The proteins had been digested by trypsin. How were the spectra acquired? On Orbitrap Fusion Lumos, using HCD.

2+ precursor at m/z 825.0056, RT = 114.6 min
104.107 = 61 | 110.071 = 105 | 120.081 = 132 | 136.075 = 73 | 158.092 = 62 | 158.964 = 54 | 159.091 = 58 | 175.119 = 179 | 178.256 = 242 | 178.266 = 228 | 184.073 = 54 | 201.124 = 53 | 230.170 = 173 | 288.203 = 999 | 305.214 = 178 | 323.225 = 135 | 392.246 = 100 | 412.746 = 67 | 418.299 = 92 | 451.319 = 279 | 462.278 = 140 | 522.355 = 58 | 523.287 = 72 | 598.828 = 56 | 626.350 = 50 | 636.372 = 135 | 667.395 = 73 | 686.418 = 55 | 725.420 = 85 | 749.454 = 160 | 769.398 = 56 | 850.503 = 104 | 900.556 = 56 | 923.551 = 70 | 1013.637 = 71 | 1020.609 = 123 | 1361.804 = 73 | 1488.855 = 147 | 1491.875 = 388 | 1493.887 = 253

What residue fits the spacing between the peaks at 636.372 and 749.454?
That is a gap of 113.082, so it matches leucine or isoleucine (L/I) (residue mass 113.084).

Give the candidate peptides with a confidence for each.
[TMTpro]-SMLLTLGLIDLR
Confidence: near certain
Other candidates: none close

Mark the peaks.
y1-NH3 = 158.092 | y1 = 175.119 | y2 = 288.203 | cleaved tag = 305.214 | b1 = 392.246 | b2 = 523.287 | b3 = 636.372 | y6 = 686.418 | b4 = 749.454 | b5 = 850.503 | y8 = 900.556 | y9 = 1013.637 | b7 = 1020.609 | b10 = 1361.804

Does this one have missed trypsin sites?
None present.

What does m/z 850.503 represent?
The peak at m/z 850.503 comes from b5, that is, the first 5 residues (SMLLT), charge 1+.

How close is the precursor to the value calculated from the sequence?
Computed m/z 825.0032, giving +2.9 ppm error.

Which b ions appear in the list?
b1, b2, b3, b4, b5, b7 and b10.